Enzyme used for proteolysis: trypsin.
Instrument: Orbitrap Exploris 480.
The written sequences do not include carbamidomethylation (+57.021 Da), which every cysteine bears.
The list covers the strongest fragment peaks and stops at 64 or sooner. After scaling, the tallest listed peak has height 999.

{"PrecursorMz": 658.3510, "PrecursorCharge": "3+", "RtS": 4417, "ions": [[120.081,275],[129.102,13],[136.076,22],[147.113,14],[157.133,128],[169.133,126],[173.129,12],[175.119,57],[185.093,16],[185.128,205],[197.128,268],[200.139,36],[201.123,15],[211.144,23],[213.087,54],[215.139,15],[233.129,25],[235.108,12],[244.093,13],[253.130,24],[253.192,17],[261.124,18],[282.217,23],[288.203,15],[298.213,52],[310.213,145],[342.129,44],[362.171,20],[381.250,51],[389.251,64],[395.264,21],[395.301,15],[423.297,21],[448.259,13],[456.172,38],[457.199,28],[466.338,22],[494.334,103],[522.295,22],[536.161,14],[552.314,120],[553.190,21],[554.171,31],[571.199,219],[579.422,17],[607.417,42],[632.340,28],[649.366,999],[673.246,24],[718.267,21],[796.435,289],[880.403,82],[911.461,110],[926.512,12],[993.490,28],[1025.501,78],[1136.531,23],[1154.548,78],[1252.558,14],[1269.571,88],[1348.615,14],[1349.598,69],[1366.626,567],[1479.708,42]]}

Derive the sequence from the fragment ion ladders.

The neutral mass is 1972.031 Da for the 3+ precursor at m/z 658.3510.

y fragments, read from the C-terminus, starting with one water and one proton (19.018):
y1 175.119: +156.101 = R
y2 288.203: +113.084 = L/I
y3 389.251: +101.048 = T
y4 552.314: +163.063 = Y
y5 649.366: +97.052 = P
y6 796.435: +147.069 = F
y7 911.461: +115.026 = D
y8 1025.501: +114.040 = N
y9 1154.548: +129.047 = E
y10 1269.571: +115.023 = D
y11 1366.626: +97.055 = P
y12 1479.708: +113.082 = L/I
Subtract the last y ion from the whole peptide (MH+): 493.33 = an unread stretch

b fragments, read from the N-terminus, starting with one proton (1.007):
b2 185.128: +184.121 = a gap that may be A + L/I (this step gives no order)
b3 298.213: +113.085 = L/I
b4 395.264: +97.051 = P
b5 494.334: +99.070 = V
b6 607.417: +113.083 = L/I

What the steps support is <184.121>LPVLPDENDFPYTLR; they leave the rest open. Each L may be isoleucine.

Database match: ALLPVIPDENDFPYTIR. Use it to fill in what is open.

AL weighs 184.121, for the gap of 184.121.
Calculated mass 1972.031 Da; observed 1972.031 Da.

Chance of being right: 99%
Peak assignments: y5+ at 649.366, y11+ at 1366.626, y6+ at 796.435, Imm-F at 120.081, int(PV) at 197.128, int(PDEND) at 571.199, b2+ at 185.128, int(LPV) at 310.213, a2+ at 157.133, int(PV-CO) at 169.133, y4+ at 552.314, y7+ at 911.461, b5+ at 494.334, y10+ at 1269.571, y8+ at 1025.501, y9+ at 1154.548, y11-NH3+ at 1349.598, y3+ at 389.251, y1+ at 175.119, int(PD) at 213.087, b3+ at 298.213, int(PDE) at 342.129, b6+ at 607.417, y12+ at 1479.708, int(PDEN) at 456.172, y5-NH3+ at 632.340, int(PY-CO) at 233.129, y9-H2O+ at 1136.531, int(LP) at 211.144, int(PVIPD) at 522.295, Imm-Y at 136.076, a5+ at 466.338, b4+ at 395.264, int(LLPV) at 423.297, int(PDENDF) at 718.267, int(PYT) at 362.171, int(PY) at 261.124, a6+ at 579.422, int(PD-CO) at 185.093, y2+ at 288.203, int(TI) at 215.139, y10-NH3+ at 1252.558, y11-H2O+ at 1348.615, int(EN) at 244.093